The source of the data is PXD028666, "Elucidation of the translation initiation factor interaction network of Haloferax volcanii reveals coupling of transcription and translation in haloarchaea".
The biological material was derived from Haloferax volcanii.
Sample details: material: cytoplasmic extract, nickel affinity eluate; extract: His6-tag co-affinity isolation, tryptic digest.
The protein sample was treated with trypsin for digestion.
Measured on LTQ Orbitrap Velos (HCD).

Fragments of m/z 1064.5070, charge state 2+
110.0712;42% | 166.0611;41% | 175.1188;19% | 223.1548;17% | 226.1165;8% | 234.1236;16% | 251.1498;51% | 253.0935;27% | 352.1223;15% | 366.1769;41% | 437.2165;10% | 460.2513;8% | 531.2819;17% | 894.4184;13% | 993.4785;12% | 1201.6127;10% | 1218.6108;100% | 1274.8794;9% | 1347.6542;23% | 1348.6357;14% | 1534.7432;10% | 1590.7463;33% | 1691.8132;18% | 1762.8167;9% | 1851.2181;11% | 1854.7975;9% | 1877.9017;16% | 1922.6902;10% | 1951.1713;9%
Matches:
1. IHDATGWEPQVSFEAGVER 99%
Modifications: none; Chemical formula: C94H138N26O31; Precursor error: -1.3 ppm; Matched intensity: 74%; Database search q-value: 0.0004; Source protein: NAD-dependent epimerase/dehydratase family protein (JK351_11940, A0A8T5C4A5); Taxon: Haloferax volcanii
Interpreted peaks: 175.1188 -> y_1, 460.2513 -> y_4, 531.2819 -> y_5, 894.4184 -> y_8, 1218.6108 -> y_11, 1347.6542 -> y_12, 1590.7463 -> y_14, 1691.8132 -> y_15, 1762.8167 -> y_16, 1877.9017 -> y_17, 251.1498 -> b_2, 366.1769 -> b_3, 437.2165 -> b_4, 223.1548 -> a_2, 226.1165 -> int. PQ, 253.0935 -> int. HD, 110.0712 -> immonium H